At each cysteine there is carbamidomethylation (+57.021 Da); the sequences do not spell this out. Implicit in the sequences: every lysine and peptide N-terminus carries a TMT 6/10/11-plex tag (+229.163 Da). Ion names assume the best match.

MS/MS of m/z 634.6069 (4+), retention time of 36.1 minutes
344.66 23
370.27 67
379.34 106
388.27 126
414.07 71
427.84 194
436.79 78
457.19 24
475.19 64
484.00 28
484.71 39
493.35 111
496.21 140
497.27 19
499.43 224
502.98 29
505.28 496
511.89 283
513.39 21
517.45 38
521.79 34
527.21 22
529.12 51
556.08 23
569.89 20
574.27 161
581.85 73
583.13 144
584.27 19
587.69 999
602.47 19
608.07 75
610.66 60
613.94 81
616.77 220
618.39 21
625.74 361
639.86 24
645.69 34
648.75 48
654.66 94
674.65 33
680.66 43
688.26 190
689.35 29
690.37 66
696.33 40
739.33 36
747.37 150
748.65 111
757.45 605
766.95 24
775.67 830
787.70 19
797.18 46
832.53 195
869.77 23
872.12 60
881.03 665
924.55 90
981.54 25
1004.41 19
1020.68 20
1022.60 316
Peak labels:
mz,ion
496.21,y4
583.13,y5 +S
696.33,y6 +L
1022.60,y9 +PQT
690.37,y10^2 +K
775.67,y12^2 +GN
832.53,y13^2 +L
881.03,y14^2 +P
587.69,y14^3
924.55,y15^2 +S
616.77,y15^3
981.54,y16^2 +N
654.66,y16^3
388.27,b2 +AS
475.19,b3 +S
574.27,b4 +V
688.26,b5 +N
757.45,b11^2
370.27,b2-18
457.19,b3-18
748.65,b11-18^2
511.89,y9^2 or y12-18^3
747.37,y11^2 or a6
497.27,y4 iso1
584.27,y5 iso1
689.35,b5 iso1
Possible identities:
1. ASSVNSPLGNKPQTLSPSHR [0.99]
Modifications: only the fixed ones
Molecular formula: C103[13C]8H185N31[15N]2O34
Theoretical neutral mass: 2534.3971 Da
Share of listed intensity explained: 68%
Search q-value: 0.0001
Species: Mus musculus
Order not shown by the fragments: A1-S2, G9-N10, P12-T14, P17-R20

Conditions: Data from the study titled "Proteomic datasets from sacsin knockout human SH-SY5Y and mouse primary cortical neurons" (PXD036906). This sample is of Mus musculus origin. Proteolysis: trypsin. Fragmented using CID. Fragments were measured at unit resolution, so match them within 0.5 m/z.